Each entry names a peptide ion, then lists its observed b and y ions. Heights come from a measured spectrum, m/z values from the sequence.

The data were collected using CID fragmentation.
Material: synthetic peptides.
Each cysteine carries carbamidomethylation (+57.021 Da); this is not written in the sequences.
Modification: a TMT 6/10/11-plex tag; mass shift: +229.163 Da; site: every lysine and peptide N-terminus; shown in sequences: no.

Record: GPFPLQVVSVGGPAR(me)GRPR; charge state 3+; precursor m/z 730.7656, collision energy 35
1. 243.15,"0.010" y4++
2. 272.17,"0.090" y2
3. 287.19,"0.210" b1
4. 328.21,"0.020" y5++
5. 363.73,"0.010" y6++
6. 384.24,"0.030" b2
7. 412.25,"0.030" y7++
8. 428.27,"0.060" y3
9. 440.76,"0.030" y8++
10. 469.28,"0.070" y9++
11. 485.29,"0.510" y4
12. 518.81,"0.060" y10++
13. 531.31,"0.700" b3
14. 562.33,"0.060" y11++
15. 611.86,"0.120" y12++
16. 628.37,"0.040" b4
17. 655.41,"0.090" y5
18. 661.39,"0.080" y13++
19. 725.42,"0.810" y14++
20. 726.45,"0.040" y6
21. 741.45,"0.190" b5
22. 781.97,"0.100" y15++
23. 823.50,"0.070" y7
24. 830.49,"0.210" y16++
25. 853.50,"0.450" b15++
26. 869.51,"0.520" b6
27. 880.52,"0.060" y8
28. 882.01,"0.170" b16++
29. 904.03,"0.230" y17++
30. 937.54,"0.100" y9
31. 952.55,"1.000" y18++
32. 960.06,"0.200" b17++
33. 968.58,"0.210" b7
34. 1008.59,"0.650" b18++
35. 1036.61,"0.030" y10
36. 1067.65,"0.110" b8
37. 1123.64,"0.020" y11
38. 1154.68,"0.070" b9
39. 1222.71,"0.010" y12
40. 1253.75,"0.040" b10
41. 1310.77,"0.070" b11
42. 1367.79,"0.050" b12
43. 1535.88,"0.020" b14

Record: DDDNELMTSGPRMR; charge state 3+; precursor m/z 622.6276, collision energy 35
1. 306.16,"0.054" y2
2. 308.67,"0.054" y5++
3. 345.20,"0.108" b1
4. 352.19,"0.054" y6++
5. 402.71,"0.054" y7++
6. 460.22,"0.297" b2
7. 462.26,"0.027" y3
8. 468.23,"0.081" y8++
9. 524.77,"0.622" y9++
10. 559.31,"0.081" y4
11. 575.25,"0.541" b3
12. 589.29,"0.081" y10++
13. 616.33,"0.243" y5
14. 646.32,"0.892" y11++
15. 689.29,"0.216" b4
16. 703.37,"0.297" y6
17. 761.34,"0.270" y13++
18. 780.86,"0.243" b12++
19. 804.41,"0.108" y7
20. 818.34,"1.000" b5
21. 846.38,"0.432" b13++
22. 931.42,"0.351" b6
23. 935.45,"0.054" y8
24. 1062.46,"0.054" b7

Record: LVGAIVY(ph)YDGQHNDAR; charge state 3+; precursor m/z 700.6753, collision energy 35
1. 246.16,"0.240" y2
2. 306.65,"0.030" y5++
3. 343.25,"0.110" b1
4. 361.18,"0.030" y3
5. 399.19,"0.130" y7++
6. 442.32,"0.040" b2
7. 456.70,"0.100" y8++
8. 475.23,"0.080" y4
9. 499.34,"0.030" b3
10. 538.23,"0.070" y9++
11. 570.38,"0.170" b4
12. 612.28,"0.150" y5
13. 659.75,"0.060" y10++
14. 683.47,"0.420" b5
15. 709.28,"0.020" y11++
16. 740.34,"0.030" y6
17. 765.82,"0.020" y12++
18. 782.53,"0.210" b6
19. 797.36,"0.100" y7
20. 813.40,"0.050" b12++
21. 829.85,"0.020" y14++
22. 870.42,"0.090" b13++
23. 879.39,"0.080" y15++
24. 912.39,"0.100" y8
25. 927.93,"1.000" b14++
26. 963.45,"0.090" b15++
27. 1025.56,"0.100" b7
28. 1075.46,"0.060" y9
29. 1188.63,"0.020" b8
30. 1303.65,"0.120" b9
31. 1318.48,"0.030" y10
32. 1488.73,"0.020" b11

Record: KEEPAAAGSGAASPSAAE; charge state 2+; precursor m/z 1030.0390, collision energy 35
1. 474.22,"0.280" y5
2. 561.25,"0.090" y6
3. 587.43,"0.060" b1
4. 632.29,"0.020" y7
5. 650.37,"0.100" b9++
6. 678.88,"0.240" b10++
7. 714.40,"0.540" b11++
8. 716.47,"0.140" b2
9. 749.92,"0.700" b12++
10. 760.35,"0.020" y9
11. 793.43,"1.000" b13++
12. 841.96,"0.020" b14++
13. 845.51,"0.330" b3
14. 847.38,"0.020" y10
15. 885.48,"0.160" b15++
16. 904.40,"0.050" y11
17. 920.99,"0.250" b16++
18. 942.57,"0.050" b4
19. 956.51,"0.650" b17++
20. 975.44,"0.030" y12
21. 1013.60,"0.060" b5
22. 1046.47,"0.020" y13
23. 1084.64,"0.240" b6
24. 1155.68,"0.290" b7
25. 1212.70,"0.100" b8
26. 1214.56,"0.110" y15
27. 1299.73,"0.120" b9
28. 1343.61,"0.020" y16
29. 1356.75,"0.060" b10
30. 1427.79,"0.200" b11
31. 1498.83,"0.310" b12
32. 1585.86,"0.440" b13

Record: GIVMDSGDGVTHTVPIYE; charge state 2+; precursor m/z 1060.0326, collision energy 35
1. 311.12,"0.080" y2
2. 400.28,"0.080" b2
3. 499.34,"0.120" b3
4. 521.26,"0.520" y4
5. 620.33,"0.100" y5
6. 630.38,"0.080" b4
7. 644.31,"0.040" y12++
8. 687.83,"0.040" y13++
9. 699.85,"0.300" b12++
10. 721.38,"0.040" y6
11. 745.41,"0.740" b5
12. 750.37,"0.600" b13++
13. 799.91,"1.000" b14++
14. 810.86,"0.040" y15++
15. 832.44,"0.120" b6
16. 848.43,"0.200" b15++
17. 858.44,"0.120" y7
18. 860.40,"0.040" y16++
19. 889.47,"0.080" b7
20. 904.97,"0.360" b16++
21. 916.94,"0.020" y17++
22. 959.48,"0.120" y8
23. 986.51,"0.500" b17++
24. 1004.49,"0.820" b8
25. 1061.51,"0.080" b9
26. 1115.57,"0.260" y10
27. 1160.58,"0.500" b10
28. 1230.60,"0.040" y11
29. 1261.63,"0.380" b11
30. 1287.62,"0.060" y12
31. 1374.65,"0.260" y13
32. 1398.69,"0.160" b12
33. 1489.68,"0.040" y14
34. 1499.74,"0.180" b13
35. 1598.80,"0.840" b14
36. 1620.72,"0.040" y15
37. 1719.79,"0.040" y16

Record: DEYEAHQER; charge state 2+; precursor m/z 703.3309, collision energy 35
1. 304.16,"0.070" y2
2. 345.20,"0.450" b1
3. 432.22,"0.090" y3
4. 466.71,"0.010" y7++
5. 474.24,"0.580" b2
6. 487.72,"0.020" b6++
7. 531.24,"0.030" y8++
8. 551.75,"0.440" b7++
9. 569.28,"0.240" y4
10. 616.28,"0.500" b8++
11. 637.30,"0.240" b3
12. 640.32,"1.000" y5
13. 766.35,"0.960" b4
14. 769.36,"0.130" y6
15. 837.38,"0.530" b5
16. 932.42,"0.580" y7
17. 974.44,"0.350" b6
18. 1061.46,"0.400" y8
19. 1102.50,"0.140" b7
20. 1231.54,"0.460" b8

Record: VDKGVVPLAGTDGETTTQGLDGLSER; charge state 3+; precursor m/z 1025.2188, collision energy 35
1. 329.24,"0.025" b1
2. 391.19,"0.101" y3
3. 401.27,"0.025" b3++
4. 429.78,"0.089" b4++
5. 444.27,"0.177" b2
6. 479.31,"0.316" b5++
7. 487.75,"0.025" y9++
8. 504.28,"0.025" y4
9. 528.84,"0.506" b6++
10. 561.30,"0.557" y5
11. 577.37,"0.139" b7++
12. 633.91,"0.405" b8++
13. 639.32,"0.025" y12++
14. 669.43,"0.405" b9++
15. 676.33,"0.266" y6
16. 697.94,"0.089" b10++
17. 748.47,"0.089" b11++
18. 789.41,"0.076" y7
19. 801.52,"0.051" b3
20. 805.98,"1.000" b12++
21. 834.49,"0.152" b13++
22. 840.39,"0.051" y16++
23. 846.43,"0.342" y8
24. 858.54,"0.051" b4
25. 868.90,"0.025" y17++
26. 899.01,"0.430" b14++
27. 904.42,"0.076" y18++
28. 949.54,"0.215" b15++
29. 957.61,"0.316" b5
30. 974.49,"0.152" y9
31. 1000.06,"0.266" b16++
32. 1009.49,"0.127" y20++
33. 1050.58,"0.089" b17++
34. 1056.68,"0.620" b6
35. 1059.02,"0.101" y21++
36. 1075.54,"0.240" y10
37. 1114.61,"0.279" b18++
38. 1143.12,"0.114" b19++
39. 1153.73,"0.013" b7
40. 1176.59,"0.190" y11
41. 1199.67,"0.152" b20++
42. 1257.18,"0.620" b21++
43. 1266.82,"0.076" b8
44. 1277.63,"0.279" y12
45. 1285.69,"0.038" b22++
46. 1315.70,"0.203" y24++
47. 1337.86,"0.089" b9
48. 1342.23,"0.190" b23++
49. 1373.21,"0.038" y25++
50. 1385.75,"0.063" b24++
51. 1394.88,"0.038" b10
52. 1406.68,"0.038" y13
53. 1450.27,"0.165" b25++
54. 1463.70,"0.380" y14
55. 1495.92,"0.013" b11
56. 1578.72,"0.076" y15
57. 1610.95,"0.051" b12
58. 1679.77,"0.038" y16
59. 1736.79,"0.127" y17
60. 1797.02,"0.025" b14
61. 1807.83,"0.051" y18
62. 1999.11,"0.025" b16

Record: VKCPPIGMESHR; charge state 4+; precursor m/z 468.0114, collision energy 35
1. 175.12,"0.060" y1
2. 200.11,"0.020" y3++
3. 264.63,"0.040" y4++
4. 312.18,"0.040" y2
5. 329.24,"0.020" b1
6. 330.15,"0.070" y5++
7. 341.84,"0.010" y9+++
8. 343.75,"0.080" b2++
9. 358.66,"0.170" y6++
10. 395.18,"0.020" y10+++
11. 399.21,"0.170" y3
12. 415.20,"0.030" y7++
13. 423.77,"1.000" b3++
14. 472.29,"0.070" b4++
15. 512.26,"0.080" y9++
16. 514.27,"0.020" y11+++
17. 520.82,"0.050" b5++
18. 528.25,"0.250" y4
19. 565.64,"0.050" b11+++
20. 577.36,"0.430" b6++
21. 592.27,"0.030" y10++
22. 605.87,"0.550" b7++
23. 659.29,"0.070" y5
24. 671.39,"0.140" b8++
25. 716.31,"0.460" y6
26. 735.91,"0.050" b9++
27. 779.43,"0.030" b10++
28. 829.40,"0.020" y7

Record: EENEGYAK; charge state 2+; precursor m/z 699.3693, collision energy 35
1. 334.20,"0.040" y4++
2. 359.21,"0.160" b1
3. 376.28,"0.300" y1
4. 447.31,"0.190" y2
5. 488.26,"0.290" b2
6. 602.30,"0.260" b3
7. 610.38,"0.110" y3
8. 667.40,"1.000" y4
9. 731.34,"0.300" b4
10. 788.36,"0.080" b5
11. 796.44,"0.130" y5
12. 910.48,"0.450" y6
13. 951.43,"0.080" b6
14. 1022.46,"0.180" b7
15. 1039.53,"0.210" y7

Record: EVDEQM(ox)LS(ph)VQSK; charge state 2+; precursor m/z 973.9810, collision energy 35
1. 359.21,"0.097" b1
2. 376.28,"1.000" y1
3. 458.28,"0.097" b2
4. 463.31,"0.097" y2
5. 485.76,"0.065" y6++
6. 559.28,"0.065" y7++
7. 573.31,"0.548" b3
8. 591.37,"0.161" y3
9. 690.43,"0.226" y4
10. 702.35,"0.161" b4
11. 745.34,"0.387" y10++
12. 830.41,"0.194" b5
13. 857.43,"0.161" y5
14. 1090.53,"0.129" b7
15. 1356.60,"0.097" b9
16. 1374.65,"0.032" y9
17. 1484.65,"0.065" b10